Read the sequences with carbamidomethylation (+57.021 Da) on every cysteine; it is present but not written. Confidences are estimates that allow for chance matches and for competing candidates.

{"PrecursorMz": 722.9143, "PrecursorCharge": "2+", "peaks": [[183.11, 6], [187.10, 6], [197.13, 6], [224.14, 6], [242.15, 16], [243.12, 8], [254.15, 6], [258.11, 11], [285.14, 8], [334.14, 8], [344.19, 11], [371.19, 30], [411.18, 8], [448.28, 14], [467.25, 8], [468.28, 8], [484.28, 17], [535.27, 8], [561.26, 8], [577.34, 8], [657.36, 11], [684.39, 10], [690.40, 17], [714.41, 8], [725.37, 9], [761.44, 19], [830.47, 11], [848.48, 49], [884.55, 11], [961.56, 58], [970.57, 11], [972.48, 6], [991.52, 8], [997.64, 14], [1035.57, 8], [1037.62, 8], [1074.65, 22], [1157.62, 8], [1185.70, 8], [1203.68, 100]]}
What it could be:
* IQELISALETLSK (99%)
Formula: C64H113N15O22; Matched intensity: 68%; Backbone bonds with an ion: 7 of 12; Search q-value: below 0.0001; Stretches of unproven order: I1-Q2, L8-E9, T10-K13
Peak assignments:
b2-H2O: 224.14
b2: 242.15
internal-QE: 258.11
b3: 371.19
y4: 448.28
b4-NH3: 467.25
b4: 484.28
y12-H2O 2+: 657.36
b6: 684.39
y6: 690.40
precursor-NH3 2+: 714.41
y7: 761.44
y8-H2O: 830.47
y8: 848.48
y9: 961.56
y10: 1074.65
y11: 1203.68

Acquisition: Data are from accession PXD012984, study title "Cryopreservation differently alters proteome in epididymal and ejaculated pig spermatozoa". The origin of the sample is Sus scrofa domesticus. Conditions of this sample: material: spermatozoa. Digestion was done with trypsin. Instrument used: TripleTOF 5600.